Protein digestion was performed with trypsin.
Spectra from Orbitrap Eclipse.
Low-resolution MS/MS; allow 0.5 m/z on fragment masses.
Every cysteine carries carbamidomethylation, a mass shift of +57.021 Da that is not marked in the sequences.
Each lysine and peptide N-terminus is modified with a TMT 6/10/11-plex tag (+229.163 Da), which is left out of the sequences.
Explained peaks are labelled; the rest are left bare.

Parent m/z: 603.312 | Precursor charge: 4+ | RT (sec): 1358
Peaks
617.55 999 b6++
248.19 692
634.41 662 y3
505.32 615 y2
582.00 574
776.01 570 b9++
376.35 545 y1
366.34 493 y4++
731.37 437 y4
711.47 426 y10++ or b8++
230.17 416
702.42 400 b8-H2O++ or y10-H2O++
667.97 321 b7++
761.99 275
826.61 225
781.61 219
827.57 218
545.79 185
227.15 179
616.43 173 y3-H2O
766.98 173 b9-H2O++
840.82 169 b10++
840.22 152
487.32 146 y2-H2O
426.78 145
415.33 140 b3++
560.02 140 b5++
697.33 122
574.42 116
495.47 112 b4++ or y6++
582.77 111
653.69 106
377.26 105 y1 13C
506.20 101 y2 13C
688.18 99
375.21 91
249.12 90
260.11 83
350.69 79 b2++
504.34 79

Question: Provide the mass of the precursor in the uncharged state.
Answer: 2409.219 Da, the result of (m/z minus 1.00728) times 4.

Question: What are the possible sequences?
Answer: LKECEDTSEEPEEK
Confidence: very strong, 99%

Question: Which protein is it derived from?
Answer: Large neutral amino acids transporter small subunit 4 (Slc43a2, Q8CGA3), residues 389 to 402.